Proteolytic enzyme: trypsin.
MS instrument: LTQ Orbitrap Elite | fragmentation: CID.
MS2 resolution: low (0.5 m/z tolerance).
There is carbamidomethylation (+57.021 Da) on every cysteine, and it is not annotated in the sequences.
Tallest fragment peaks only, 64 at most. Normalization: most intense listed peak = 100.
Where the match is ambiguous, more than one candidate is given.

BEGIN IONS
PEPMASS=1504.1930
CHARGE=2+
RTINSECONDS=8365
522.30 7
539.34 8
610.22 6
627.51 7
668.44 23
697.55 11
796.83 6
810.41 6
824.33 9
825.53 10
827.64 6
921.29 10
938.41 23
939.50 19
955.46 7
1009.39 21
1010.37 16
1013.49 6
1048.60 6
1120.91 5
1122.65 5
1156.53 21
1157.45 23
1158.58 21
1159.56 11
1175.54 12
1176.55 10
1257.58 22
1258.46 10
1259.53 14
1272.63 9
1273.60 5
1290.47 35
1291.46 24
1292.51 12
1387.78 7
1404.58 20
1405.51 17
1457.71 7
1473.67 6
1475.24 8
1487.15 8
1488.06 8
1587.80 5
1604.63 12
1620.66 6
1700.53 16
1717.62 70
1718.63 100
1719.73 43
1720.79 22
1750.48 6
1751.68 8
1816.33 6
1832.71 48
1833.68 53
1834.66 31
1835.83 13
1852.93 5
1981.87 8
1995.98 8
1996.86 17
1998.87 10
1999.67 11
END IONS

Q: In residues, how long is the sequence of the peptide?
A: Length: 27 residues.

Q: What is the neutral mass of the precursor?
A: Result 3006.371 Da; calc: (m/z − 1.00728) × 2.

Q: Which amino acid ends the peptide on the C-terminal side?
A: It is lysine (K).

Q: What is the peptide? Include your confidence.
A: AAENLQSLQGYDPSEFTFANGVFCDVK (99%)

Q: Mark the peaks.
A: y7 824.33 | y9 1009.39 | y10 1156.53 | y11 1257.58 | y12 1404.58 | y14 1620.66 | y15 1717.62 | y16 1832.71 | y17 1995.98 | b9 955.46 | b11 1175.54 | b12 1290.47 | b18 1998.87 | y8-NH3 921.29 | b6-NH3 610.22 | b8-NH3 810.41 | b11-H2O 1157.45 | b12-H2O 1272.63 | b14-NH3 1457.71 | b18-NH3 1981.87 | y8 or b9-NH3 938.41 | y9+i 1010.37 | b11-H2O+i 1158.58 | b11+i 1176.55 | y11+i 1258.46 | b12+i 1291.46 | y12+i 1405.51 | y16+i 1833.68 | b18+i 1999.67

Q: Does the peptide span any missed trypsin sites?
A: No missed sites.